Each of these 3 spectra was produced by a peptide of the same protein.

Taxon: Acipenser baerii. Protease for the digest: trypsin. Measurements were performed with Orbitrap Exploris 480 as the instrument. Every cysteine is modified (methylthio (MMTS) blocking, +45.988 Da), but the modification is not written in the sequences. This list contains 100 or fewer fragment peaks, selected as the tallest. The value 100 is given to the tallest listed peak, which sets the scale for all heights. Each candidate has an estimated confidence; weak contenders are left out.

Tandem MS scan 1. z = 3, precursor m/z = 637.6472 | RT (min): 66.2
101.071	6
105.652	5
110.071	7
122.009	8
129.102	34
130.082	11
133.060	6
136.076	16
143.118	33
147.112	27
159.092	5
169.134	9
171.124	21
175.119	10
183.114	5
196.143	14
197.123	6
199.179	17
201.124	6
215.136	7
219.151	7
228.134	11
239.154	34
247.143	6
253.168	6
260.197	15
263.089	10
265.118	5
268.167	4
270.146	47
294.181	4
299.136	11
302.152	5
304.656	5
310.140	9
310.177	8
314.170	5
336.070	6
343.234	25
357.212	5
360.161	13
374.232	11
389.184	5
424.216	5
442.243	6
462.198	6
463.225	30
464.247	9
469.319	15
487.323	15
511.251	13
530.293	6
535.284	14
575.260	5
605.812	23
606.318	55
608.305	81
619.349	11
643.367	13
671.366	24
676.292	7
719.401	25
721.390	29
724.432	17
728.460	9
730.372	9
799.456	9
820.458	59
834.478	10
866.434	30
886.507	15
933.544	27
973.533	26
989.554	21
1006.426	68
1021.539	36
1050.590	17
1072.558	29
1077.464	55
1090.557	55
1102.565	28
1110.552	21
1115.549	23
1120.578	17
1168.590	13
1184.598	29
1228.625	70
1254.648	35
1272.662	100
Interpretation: SRWQICADAILPSNYK
Certainty: 0.99
Other possibilities: n/a
Peaks accounted for: y1 147.112, y2 310.177, y3 424.216, y4 511.251, y5 608.305, y5²⁺ 304.656, y6 721.390, y7 834.478, b5 671.366, b8 1006.426, b9 1077.464, y1-H2O 129.102, a5 643.367, immonium Q 101.071, immonium Y 136.076, immonium W 159.092

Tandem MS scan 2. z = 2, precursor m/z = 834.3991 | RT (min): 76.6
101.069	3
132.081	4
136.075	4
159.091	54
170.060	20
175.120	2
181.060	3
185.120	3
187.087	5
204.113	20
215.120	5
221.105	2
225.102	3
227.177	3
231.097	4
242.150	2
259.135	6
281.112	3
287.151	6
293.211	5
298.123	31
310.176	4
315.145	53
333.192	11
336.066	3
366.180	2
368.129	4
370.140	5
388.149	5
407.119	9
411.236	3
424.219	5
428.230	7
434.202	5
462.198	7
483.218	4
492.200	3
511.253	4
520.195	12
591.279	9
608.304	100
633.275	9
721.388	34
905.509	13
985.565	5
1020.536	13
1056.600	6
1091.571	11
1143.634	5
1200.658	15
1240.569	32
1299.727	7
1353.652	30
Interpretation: WQICADAILPSNYK
Certainty: 0.99
Other possibilities: n/a
Peaks accounted for: y2 310.176, y3 424.219, y4 511.253, y5 608.304, y6 721.388, y8 905.509, y9 1020.536, y10 1091.571, y11 1240.569, y12 1353.652, b2 315.145, b3 428.230, y5-NH3 591.279, a2 287.151, internal IL 227.177, internal QI 242.150, internal CAD 336.066, internal PSNY 462.198, immonium Y 136.075, immonium W 159.091

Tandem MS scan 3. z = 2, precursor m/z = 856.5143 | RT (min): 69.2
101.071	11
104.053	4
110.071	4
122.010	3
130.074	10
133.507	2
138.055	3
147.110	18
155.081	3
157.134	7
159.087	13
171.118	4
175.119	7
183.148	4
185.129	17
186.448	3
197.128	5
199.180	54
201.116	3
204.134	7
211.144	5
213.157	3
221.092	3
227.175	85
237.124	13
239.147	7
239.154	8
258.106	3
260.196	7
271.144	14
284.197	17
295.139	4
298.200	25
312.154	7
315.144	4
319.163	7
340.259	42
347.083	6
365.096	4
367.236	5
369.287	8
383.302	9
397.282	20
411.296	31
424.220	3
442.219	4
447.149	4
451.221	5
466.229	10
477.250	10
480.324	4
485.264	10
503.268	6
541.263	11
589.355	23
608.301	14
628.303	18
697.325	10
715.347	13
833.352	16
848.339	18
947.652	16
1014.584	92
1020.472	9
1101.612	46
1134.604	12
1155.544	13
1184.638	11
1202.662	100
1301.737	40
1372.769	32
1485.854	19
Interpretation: IILAVTSPNTIDTLIK
Certainty: 0.99
Other possibilities: n/a
Peaks accounted for: y1 147.110, y2 260.196, y5 589.355, y9 1014.584, y10 1101.612, y11 1202.662, y12 1301.737, y13 1372.769, y14 1485.854, b2 227.175, b3 340.259, b4 411.296, a2 199.180, a4 383.302, internal LA-CO 157.134, internal LA 185.129, internal LAV 284.197, internal ILAV 397.282, internal PNTID 541.263
Another precursor seems to contribute: RADEGVSVSAQQCGLDYLYFDGK (3+), giving y2 204.134, y3 319.163, y4 466.229, b6 628.303, y8 1020.472

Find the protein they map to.
Vitellogenin (E1AW13).